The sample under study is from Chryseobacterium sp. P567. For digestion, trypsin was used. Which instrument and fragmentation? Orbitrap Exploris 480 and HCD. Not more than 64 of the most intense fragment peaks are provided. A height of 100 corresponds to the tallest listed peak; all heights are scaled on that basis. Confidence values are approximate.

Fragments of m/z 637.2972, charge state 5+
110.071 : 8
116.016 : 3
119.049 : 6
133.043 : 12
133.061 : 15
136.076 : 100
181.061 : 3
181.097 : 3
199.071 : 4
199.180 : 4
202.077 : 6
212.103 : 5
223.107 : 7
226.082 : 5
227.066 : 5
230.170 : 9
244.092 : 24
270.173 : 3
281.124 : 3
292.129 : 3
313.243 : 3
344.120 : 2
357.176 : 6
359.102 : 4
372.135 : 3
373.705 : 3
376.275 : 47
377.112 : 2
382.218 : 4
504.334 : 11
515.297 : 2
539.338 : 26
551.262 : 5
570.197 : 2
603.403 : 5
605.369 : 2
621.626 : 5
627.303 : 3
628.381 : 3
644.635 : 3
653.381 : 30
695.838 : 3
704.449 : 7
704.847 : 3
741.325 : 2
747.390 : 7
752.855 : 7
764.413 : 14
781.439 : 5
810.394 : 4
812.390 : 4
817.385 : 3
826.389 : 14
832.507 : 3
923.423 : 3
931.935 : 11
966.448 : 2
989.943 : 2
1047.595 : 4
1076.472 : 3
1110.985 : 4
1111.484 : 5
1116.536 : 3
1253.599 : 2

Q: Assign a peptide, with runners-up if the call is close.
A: DQLVDHHTAVHHNFPNC(+57.02)ESYQNYK(+229.16)
Confidence: near certain
Close rivals: none found

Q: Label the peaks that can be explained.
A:
y_1 376.275
y_2 539.338
y_2²⁺ 270.173
y_3 653.381
y_4 781.439
b_2 244.092
b_3 357.176
b_10 1116.536
b_11 1253.599
b_11²⁺ 627.303
b_12²⁺ 695.838
b_13²⁺ 752.855
b_14²⁺ 826.389
b_14³⁺ 551.262
b_16²⁺ 931.935
b_16³⁺ 621.626
b_18²⁺ 1076.472
y_4-NH3 764.413
b_2-H2O 226.082
b_2-NH3 227.066
b_14-H2O²⁺ 817.385
b_16-NH3²⁺ 923.423
b_19-H2O²⁺ 1110.985
b_19-NH3²⁺ 1111.484
internal PN 212.103
internal YQ 292.129
internal C(+57.02)ES-H2O 359.102
internal PNC(+57.02) 372.135
internal C(+57.02)ES 377.112
imm. H 110.071
imm. C(cam) 133.043
imm. Y 136.076
cleaved tag 230.170